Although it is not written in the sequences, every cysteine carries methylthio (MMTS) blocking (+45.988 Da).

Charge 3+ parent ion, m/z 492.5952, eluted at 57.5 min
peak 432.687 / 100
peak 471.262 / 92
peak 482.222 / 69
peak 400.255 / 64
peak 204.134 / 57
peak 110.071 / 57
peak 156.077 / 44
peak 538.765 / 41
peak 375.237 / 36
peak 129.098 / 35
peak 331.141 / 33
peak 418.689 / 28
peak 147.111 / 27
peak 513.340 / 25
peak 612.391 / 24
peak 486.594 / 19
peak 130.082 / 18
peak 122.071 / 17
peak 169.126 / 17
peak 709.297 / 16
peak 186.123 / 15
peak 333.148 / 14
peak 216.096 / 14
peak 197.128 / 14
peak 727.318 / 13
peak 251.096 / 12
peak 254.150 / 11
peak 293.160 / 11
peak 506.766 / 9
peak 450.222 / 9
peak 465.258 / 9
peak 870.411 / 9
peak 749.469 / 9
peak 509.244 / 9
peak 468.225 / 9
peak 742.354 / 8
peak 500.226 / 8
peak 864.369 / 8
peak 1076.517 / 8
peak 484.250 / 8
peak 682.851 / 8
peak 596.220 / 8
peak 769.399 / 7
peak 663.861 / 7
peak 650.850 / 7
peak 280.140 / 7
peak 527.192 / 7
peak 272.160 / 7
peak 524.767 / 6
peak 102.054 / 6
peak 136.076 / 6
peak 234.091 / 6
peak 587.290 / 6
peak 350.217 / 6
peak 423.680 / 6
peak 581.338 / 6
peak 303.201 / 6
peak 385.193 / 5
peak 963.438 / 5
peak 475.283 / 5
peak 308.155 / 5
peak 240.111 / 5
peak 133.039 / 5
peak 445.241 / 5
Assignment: HT[Formyl]MESLHVIPVGK
Probability: 0.45
Could also be: [Formyl]-HTMESLHVIPVGK, 0.25
These differ only in where the modification sits.
Fragment annotation for the leading candidate:
432.687	b7++
482.222	b8++
400.255	y4
204.134	y2
110.071	immonium H
538.765	b9++
375.237	y7++
147.111	y1
513.340	y5
486.594	parent-H2O+++
709.297	b6-H2O
186.123	y2-H2O
197.128	PV internal
254.150	PVG internal
749.469	y7
864.369	b7
1076.517	b9
596.220	b5-H2O
527.192	b4
102.054	immonium E
587.290	b10++
350.217	LHV internal
423.680	b7-H2O++
303.201	y3
963.438	b8

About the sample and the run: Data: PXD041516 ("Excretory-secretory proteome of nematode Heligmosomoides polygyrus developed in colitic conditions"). Origin (species): Heligmosomoides polygyrus bakeri. Sample details: material: excretory-secretory products; time: L4 stage (6 days post infection). Protein cleavage by trypsin. Instrument of acquisition: LTQ Orbitrap Elite.